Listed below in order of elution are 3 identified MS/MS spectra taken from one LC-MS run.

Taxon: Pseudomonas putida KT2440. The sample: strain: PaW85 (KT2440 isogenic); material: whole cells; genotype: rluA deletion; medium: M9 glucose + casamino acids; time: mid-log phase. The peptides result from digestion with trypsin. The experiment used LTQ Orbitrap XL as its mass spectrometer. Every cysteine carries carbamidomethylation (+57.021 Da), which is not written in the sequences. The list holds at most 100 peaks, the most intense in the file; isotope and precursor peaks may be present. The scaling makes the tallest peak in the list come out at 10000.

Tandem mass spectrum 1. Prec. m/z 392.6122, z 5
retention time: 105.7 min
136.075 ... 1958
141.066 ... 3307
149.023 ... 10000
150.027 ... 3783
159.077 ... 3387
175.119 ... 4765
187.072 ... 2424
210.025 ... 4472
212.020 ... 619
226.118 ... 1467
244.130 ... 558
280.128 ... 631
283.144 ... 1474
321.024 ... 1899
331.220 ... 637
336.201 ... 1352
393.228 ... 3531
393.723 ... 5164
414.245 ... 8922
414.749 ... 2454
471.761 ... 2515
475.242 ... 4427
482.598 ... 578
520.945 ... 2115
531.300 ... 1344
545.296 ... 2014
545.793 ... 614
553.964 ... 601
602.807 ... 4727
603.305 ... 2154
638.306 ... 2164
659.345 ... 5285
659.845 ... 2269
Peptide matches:
  LGEVDKIDFDGVKPDRR (99%)
Molecular formula: C85H139N25O28; Share of listed intensity explained: 51%; Organism: Pseudomonas putida; Observed mass: 1958.025 Da
Ions assigned: 159.077: int. GE-CO, 175.119: y1, 187.072: int. GE, 244.130: int. DK, 331.220: y2, 336.201: y5 2+, 414.245: y7 2+, 414.749: y7 2+ isotope, 471.761: y8 2+, 482.598: y12 3+, 520.945: y13 3+, 545.296: y9 2+, 545.793: y9 2+ isotope, 553.964: y14 3+, 602.807: y10 2+, 603.305: y10 2+ isotope, 659.345: y11 2+, 659.845: y11 2+ isotope

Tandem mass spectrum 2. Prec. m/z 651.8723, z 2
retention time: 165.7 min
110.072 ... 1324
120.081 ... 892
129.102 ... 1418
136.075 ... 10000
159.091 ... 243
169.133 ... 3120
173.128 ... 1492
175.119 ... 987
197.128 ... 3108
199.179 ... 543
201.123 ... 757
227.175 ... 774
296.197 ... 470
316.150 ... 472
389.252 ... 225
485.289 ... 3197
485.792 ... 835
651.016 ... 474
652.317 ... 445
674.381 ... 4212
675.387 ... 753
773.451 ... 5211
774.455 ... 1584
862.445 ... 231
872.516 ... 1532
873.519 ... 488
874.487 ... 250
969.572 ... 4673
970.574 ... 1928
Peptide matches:
  LGYPVVGIDTLR (85%)
  IGYPVVGIDTLR (10%)
The sequence fits with Ile and with Leu.
Molecular formula: C60H99N15O17; Share of listed intensity explained: 82%; Organism: Pseudomonas putida; Observed mass: 1301.730 Da
Ions assigned for the first candidate: 136.075: imm. Y, 169.133: int. PV-CO, 175.119: y1, 197.128: int. PV, 296.197: int. PVV, 389.252: y3, 485.289: y9 2+, 485.792: y9 2+ isotope, 674.381: y6, 675.387: y6 isotope, 773.451: y7, 774.455: y7 isotope, 872.516: y8, 873.519: y8 isotope, 969.572: y9, 970.574: y9 isotope

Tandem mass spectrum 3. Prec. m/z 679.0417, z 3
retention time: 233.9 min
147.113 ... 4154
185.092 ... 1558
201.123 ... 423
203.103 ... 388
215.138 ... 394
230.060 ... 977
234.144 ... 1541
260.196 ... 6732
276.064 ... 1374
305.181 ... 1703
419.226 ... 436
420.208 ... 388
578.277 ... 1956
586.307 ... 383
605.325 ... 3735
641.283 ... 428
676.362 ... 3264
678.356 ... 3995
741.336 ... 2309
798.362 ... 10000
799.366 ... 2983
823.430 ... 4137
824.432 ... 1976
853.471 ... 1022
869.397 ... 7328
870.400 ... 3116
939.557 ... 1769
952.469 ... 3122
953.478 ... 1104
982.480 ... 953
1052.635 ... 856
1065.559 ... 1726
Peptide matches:
  VTNIGLSSVVIEFASVNASK (99%)
Molecular formula: C90H151N23O30; Share of listed intensity explained: 37%; Organism: Pseudomonas putida; Observed mass: 2034.103 Da
Ions assigned: 147.113: y1, 201.123: b2, 234.144: y2, 305.181: y3, 419.226: y4, 605.325: y6, 676.362: y7, 823.430: y8, 824.432: y8 isotope, 853.471: b9-H2O, 952.469: y9, 953.478: y9 isotope, 1065.559: y10